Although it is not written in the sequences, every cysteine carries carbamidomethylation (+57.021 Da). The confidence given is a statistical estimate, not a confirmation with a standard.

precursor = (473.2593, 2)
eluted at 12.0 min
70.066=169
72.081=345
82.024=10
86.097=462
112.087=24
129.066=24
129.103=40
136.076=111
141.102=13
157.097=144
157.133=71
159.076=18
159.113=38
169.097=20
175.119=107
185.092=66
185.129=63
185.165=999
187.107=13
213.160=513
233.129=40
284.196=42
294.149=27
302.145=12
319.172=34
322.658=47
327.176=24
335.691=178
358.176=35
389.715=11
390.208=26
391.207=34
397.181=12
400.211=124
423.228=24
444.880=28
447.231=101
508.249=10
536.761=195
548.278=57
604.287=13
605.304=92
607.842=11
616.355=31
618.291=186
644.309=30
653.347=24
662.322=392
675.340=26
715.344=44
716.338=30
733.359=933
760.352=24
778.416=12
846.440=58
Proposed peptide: VLAGGTGAGSR
Chance of being right: 0.99
Elemental formula: C38H68N14O14 | Monoisotopic mass: 944.5039 Da | Precursor mass error: +0.1 ppm | Intensity explained: 74% | Backbone bonds with an ion: 9 of 10 | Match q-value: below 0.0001 | Order not fixed by the main ion series: G9-S10
Labelled peaks:
a2: 185.165
y9: 733.359
b2: 213.160
immonium L/I: 86.097
y8: 662.322
immonium V: 72.081
y1: 175.119
y5: 447.231
y7: 605.304
internal-LA-CO: 157.133
internal-LA: 185.129
y10: 846.440
y6: 548.278
y8-H2O++: 322.658
y9-H2O: 715.344
b3: 284.196
y9-H2O++: 358.176
y3: 319.172
y9-NH3: 716.338
y8-H2O: 644.309
y7-H2O++: 294.149
y4: 390.208
internal-AG: 129.066
immonium R-NH3: 112.087
internal-GT: 159.076
y3-NH3: 302.145

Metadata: The origin of the sample is Frankia alni ACN14a. The sample: strain: ACN14a. Protease used: trypsin. The mass spectrometer used for acquisition was Q Exactive.